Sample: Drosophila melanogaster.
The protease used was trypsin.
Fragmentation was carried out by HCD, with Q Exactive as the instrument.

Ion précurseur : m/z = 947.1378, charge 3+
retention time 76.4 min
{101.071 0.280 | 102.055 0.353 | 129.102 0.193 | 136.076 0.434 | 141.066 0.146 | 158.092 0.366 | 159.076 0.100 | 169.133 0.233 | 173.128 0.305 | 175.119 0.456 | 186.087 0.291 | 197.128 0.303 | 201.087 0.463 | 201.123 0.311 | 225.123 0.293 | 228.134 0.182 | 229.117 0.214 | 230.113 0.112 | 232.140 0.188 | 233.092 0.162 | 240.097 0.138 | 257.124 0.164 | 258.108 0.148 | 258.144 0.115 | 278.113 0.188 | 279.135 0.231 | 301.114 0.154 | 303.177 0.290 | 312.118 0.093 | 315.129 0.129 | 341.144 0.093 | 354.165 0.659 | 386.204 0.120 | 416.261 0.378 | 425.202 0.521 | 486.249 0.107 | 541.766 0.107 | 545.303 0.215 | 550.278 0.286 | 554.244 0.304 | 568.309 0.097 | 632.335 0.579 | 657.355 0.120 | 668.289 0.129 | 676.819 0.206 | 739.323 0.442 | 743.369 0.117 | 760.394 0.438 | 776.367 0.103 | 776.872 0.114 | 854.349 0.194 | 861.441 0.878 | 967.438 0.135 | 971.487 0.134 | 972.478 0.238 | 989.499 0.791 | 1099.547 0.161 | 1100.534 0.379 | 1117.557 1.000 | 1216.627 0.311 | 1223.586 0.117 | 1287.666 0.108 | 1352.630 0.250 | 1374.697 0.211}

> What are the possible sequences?
(-17.03)-QLEAENADLKQELSAVQQTQSELQR (99%)

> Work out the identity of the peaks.
  101.071 imm Q
  102.055 imm E
  141.066 int(SA-H2O)
  158.092 y1-NH3
  159.076 int(SA)
  173.128 int(LS-CO)
  175.119 y1
  186.087 int(NA)
  197.128 a2
  201.087 int(EA)
  201.123 int(LS)
  225.123 b2
  228.134 int(VQ)
  229.117 int(DL)
  230.113 int(QT)
  240.097 int(QE-H2O)
  257.124 int(QQ)
  258.108 int(QE)
  258.144 int(SAV)
  301.114 int(NAD)
  303.177 y2
  315.129 int(AEN)
  354.165 b3
  386.204 int(KQE)
  416.261 y3
  425.202 b4
  486.249 y8-H2O^2+
  545.303 y4
  550.278 y9-H2O^2+
  554.244 b5
  632.335 y5
  668.289 b6
  676.819 b12^2+
  739.323 b7
  743.369 y6-NH3
  760.394 y6
  776.872 b14^2+
  854.349 b8
  861.441 y7
  967.438 b9
  971.487 y8-H2O
  972.478 y8-NH3
  989.499 y8
  1099.547 y9-H2O
  1100.534 y9-NH3
  1117.557 y9
  1216.627 y10
  1223.586 b11
  1287.666 y11
  1352.630 b12
  1374.697 y12

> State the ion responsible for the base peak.
m/z 1117.557 is labelled y9, which refers to the last 9 residues (QQTQSELQR), charge 1+.

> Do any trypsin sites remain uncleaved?
1 left uncut: after K10.